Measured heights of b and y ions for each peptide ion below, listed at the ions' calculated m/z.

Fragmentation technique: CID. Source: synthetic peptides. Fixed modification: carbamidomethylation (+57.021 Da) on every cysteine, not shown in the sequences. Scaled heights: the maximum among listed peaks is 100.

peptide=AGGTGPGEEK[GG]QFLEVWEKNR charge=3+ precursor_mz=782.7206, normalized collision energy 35
287.135	6	b(4)
289.162	8	y(2)
344.156	10	b(5)
366.693	6	y(5)^2+
416.227	23	y(6)^2+
417.257	33	y(3)
441.209	4	b(6)
480.749	12	y(7)^2+
498.231	6	b(7)
499.731	2	b(10)^2+
537.291	15	y(8)^2+
546.299	33	y(4)
563.760	6	b(11)^2+
610.825	19	y(9)^2+
627.273	6	b(8)
637.294	6	b(12)^2+
674.854	10	y(10)^2+
693.836	12	b(13)^2+
732.379	73	y(5)
756.316	31	b(9)
758.357	23	b(14)^2+
795.923	25	y(11)^2+
807.892	4	b(15)^2+
831.447	38	y(6)
860.444	54	y(12)^2+
900.931	8	b(16)^2+
924.966	44	y(13)^2+
953.476	42	y(14)^2+
960.490	50	y(7)
965.453	10	b(17)^2+
998.454	8	b(10)
1002.003	100	y(15)^2+
1029.500	8	b(18)^2+
1030.513	63	y(16)^2+
1073.574	19	y(8)
1081.037	6	y(17)^2+
1086.521	10	b(19)^2+
1109.548	10	y(18)^2+
1126.512	6	b(11)
1138.059	2	y(19)^2+
1220.642	6	y(9)
1273.581	4	b(12)
1386.665	2	b(13)
1515.707	4	b(14)

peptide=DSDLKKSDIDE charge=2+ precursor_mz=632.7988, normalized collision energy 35
203.066	3	b(2)
263.087	11	y(2)
318.093	18	b(3)
344.187	3	b(6)^2+
376.171	4	y(3)
387.703	1	b(7)^2+
417.714	2	y(7)^2+
431.177	10	b(4)
445.217	7	b(8)^2+
474.256	37	y(8)^2+
491.198	1	y(4)
501.759	21	b(9)^2+
531.769	21	y(9)^2+
559.272	100	b(5)
575.285	62	y(10)^2+
578.230	3	y(5)
687.367	17	b(6)
706.325	25	y(6)
774.399	6	b(7)
834.420	27	y(7)
889.426	20	b(8)
947.504	10	y(8)
1002.510	20	b(9)
1062.531	3	y(9)
1117.537	4	b(10)

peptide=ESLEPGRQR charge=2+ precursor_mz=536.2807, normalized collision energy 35
175.119	5	y(1)
217.082	5	b(2)
303.178	5	y(2)
307.180	100	y(5)^2+
330.166	2	b(3)
371.701	8	y(6)^2+
428.243	8	y(7)^2+
449.225	5	b(8)^2+
459.279	10	y(3)
471.759	62	y(8)^2+
516.300	12	y(4)
613.353	22	y(5)
742.395	8	y(6)
769.384	5	b(7)
897.442	8	b(8)

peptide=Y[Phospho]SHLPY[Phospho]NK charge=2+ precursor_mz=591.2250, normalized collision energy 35
261.156	3	y(2)
331.069	2	b(2)
426.194	35	y(6)^2+
468.128	30	b(3)
469.710	5	y(7)^2+
504.185	4	y(3)
581.212	76	b(4)
601.238	100	y(4)
678.265	5	b(5)
714.322	27	y(5)
851.381	2	y(6)
921.294	8	b(6)
938.413	1	y(7)
1035.337	12	b(7)

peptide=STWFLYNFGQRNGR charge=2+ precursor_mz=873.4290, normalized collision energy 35
346.183	50	y(3)
375.166	50	b(3)
417.720	12	y(7)^2+
474.742	19	y(8)^2+
502.284	12	y(4)
522.235	44	b(4)
556.273	25	y(9)^2+
612.815	44	y(10)^2+
630.343	12	y(5)
635.319	38	b(5)
686.349	50	y(11)^2+
687.365	50	y(6)
700.841	6	b(11)^2+
757.862	12	b(12)^2+
779.389	100	y(12)^2+
786.373	6	b(13)^2+
798.382	25	b(6)
829.913	50	y(13)^2+
834.433	81	y(7)
912.425	6	b(7)
948.476	31	y(8)
1059.493	25	b(8)
1111.539	31	y(9)
1224.623	19	y(10)
1371.692	12	y(11)
1400.675	44	b(11)
1514.718	19	b(12)
1571.739	38	b(13)